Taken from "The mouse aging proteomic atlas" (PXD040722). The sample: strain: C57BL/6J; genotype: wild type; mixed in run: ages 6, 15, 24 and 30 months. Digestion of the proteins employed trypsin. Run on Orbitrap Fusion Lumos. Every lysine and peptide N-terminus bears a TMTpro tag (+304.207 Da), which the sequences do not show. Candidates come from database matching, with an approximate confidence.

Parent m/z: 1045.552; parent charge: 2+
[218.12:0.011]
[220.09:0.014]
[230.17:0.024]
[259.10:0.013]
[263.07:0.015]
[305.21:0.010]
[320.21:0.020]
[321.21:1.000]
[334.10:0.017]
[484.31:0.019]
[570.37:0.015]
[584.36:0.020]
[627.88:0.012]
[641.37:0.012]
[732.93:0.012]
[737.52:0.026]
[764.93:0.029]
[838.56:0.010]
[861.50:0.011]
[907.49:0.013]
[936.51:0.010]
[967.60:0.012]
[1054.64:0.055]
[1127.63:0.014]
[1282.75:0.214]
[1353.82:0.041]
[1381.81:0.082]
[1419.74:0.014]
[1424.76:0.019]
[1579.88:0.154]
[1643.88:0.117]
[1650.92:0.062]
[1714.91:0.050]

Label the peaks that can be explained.
y2 220.09 | y3-H2O 259.10 | whole tag 305.21 | internal M(ox)DA 334.10 | b1 737.52 | b8++ 764.93 | b2 838.56 | b11++ 907.49 | b3 967.60 | b4 1054.64 | b6 1282.75 | a7 1353.82 | b7 1381.81 | b9-CH4SO 1579.88 | b9 1643.88 | b10-CH4SO 1650.92 | b10 1714.91

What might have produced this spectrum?
KTESIDVM(ox)DAVGSN [0.99]

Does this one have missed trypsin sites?
Cleavage was missed after K1, for a total of 1.

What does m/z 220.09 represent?
Peak m/z 220.09 -> y2: the last 2 residues (SN), charge 1+.

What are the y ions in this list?
y2.

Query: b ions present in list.
b1, b2, b3, b4, b6, b7, b8, b9, b10 and b11.